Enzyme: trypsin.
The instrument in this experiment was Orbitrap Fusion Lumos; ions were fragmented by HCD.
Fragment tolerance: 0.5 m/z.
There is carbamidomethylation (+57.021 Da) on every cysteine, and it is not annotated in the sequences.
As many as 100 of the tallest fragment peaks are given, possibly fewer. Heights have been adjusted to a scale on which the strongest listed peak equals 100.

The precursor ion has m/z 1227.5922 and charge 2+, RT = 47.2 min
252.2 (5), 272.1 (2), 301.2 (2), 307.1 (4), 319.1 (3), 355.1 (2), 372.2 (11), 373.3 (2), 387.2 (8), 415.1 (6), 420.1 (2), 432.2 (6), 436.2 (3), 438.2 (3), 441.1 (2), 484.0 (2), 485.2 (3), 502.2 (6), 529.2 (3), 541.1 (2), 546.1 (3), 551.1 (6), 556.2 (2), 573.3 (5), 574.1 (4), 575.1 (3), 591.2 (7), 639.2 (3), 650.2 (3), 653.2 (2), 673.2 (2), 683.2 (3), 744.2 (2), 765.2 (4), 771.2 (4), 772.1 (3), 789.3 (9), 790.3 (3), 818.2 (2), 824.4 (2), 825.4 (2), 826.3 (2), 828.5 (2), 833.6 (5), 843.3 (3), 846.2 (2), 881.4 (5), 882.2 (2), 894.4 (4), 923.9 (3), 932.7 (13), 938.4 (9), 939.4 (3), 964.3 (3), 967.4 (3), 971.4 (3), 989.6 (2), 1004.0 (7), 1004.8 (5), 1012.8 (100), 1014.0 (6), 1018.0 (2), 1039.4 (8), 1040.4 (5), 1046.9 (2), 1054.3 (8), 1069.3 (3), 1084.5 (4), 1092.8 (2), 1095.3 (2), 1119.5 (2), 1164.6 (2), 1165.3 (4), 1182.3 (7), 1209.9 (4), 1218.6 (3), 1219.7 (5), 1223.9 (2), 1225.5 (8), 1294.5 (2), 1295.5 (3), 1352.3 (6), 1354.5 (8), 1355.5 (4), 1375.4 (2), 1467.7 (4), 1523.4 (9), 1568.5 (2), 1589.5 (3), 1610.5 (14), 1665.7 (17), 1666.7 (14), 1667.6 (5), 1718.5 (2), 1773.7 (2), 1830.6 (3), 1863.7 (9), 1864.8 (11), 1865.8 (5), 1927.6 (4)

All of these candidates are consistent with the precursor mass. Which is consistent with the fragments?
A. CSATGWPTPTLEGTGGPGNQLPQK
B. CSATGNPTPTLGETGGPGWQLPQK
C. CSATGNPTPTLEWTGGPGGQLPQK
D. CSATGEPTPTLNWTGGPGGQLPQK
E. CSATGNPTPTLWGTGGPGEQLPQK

Final answer: C, CSATGNPTPTLEWTGGPGGQLPQK.

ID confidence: 99%
Marked peaks: 355.1 is y3-NH3, 372.2 is y3, 373.3 is y3 M+1, 420.1 is b4, 485.2 is y4, 591.2 is b6, 653.2 is y6-NH3, 771.2 is b8-H2O, 789.3 is b8, 790.3 is b8 M+1, 824.4 is y8, 881.4 is y9, 882.2 is y9 M+1, 932.7 is y18(2+), 938.4 is y10, 939.4 is y10 M+1, 1039.4 is y11, 1040.4 is y11 M+1, 1218.6 is prec-H2O(2+), 1225.5 is y12, 1354.5 is y13, 1355.5 is y13 M+1, 1467.7 is y14, 1665.7 is y16, 1666.7 is y16 M+1, 1863.7 is y18, 1864.8 is y18 M+1